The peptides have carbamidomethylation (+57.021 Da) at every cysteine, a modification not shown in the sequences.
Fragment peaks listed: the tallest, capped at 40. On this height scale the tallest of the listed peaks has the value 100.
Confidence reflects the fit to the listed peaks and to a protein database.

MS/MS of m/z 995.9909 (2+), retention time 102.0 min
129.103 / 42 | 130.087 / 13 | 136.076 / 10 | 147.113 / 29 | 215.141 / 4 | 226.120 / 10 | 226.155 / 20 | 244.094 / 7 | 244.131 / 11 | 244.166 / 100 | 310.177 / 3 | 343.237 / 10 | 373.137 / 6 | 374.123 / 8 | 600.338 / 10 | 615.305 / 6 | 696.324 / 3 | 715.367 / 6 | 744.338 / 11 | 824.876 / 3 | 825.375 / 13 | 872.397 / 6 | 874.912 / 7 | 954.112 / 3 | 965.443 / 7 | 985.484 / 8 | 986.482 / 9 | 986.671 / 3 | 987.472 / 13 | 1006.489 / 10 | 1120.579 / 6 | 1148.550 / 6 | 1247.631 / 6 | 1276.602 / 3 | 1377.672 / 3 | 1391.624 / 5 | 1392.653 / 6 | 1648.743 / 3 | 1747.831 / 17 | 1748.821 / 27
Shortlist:
1. KN[+0.9840]EELEQLYQDQEVPK [secure, 99%]
Monoisotopic mass: 1989.9531 Da
Error: +7.1 ppm
Source protein: Pyridoxine-5'-phosphate oxidase (PNPO, Q9NVS9)
Position in protein: 187-202
Organism: Homo sapiens
Neutral mass: 1989.967 Da
Marked peaks:
147.113	y(1)
244.166	y(2)
343.237	y(3)
600.338	y(5)
715.367	y(6)
1006.489	y(8)
1247.631	y(10)
244.131	b(2)
615.305	b(5)
744.338	b(6)
872.397	b(7)
985.484	b(8)
1148.550	b(9)
1276.602	b(10)
1391.624	b(11)
696.324	b(11)^2
1648.743	b(13)
824.876	b(13)^2
1747.831	b(14)
129.103	y(1)-H2O
130.087	y(1)-NH3
226.155	y(2)-H2O
226.120	b(2)-H2O
987.472	precursor-NH3^2
244.094	int(QD)
373.137	int(DQE)
374.123	int(N[+0.9840]EE)
136.076	Imm-Y
986.482	b(8) 13C
1748.821	b(14) 13C

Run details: Derived from Homo sapiens. Protease for the digest: trypsin. The data were collected using HCD fragmentation.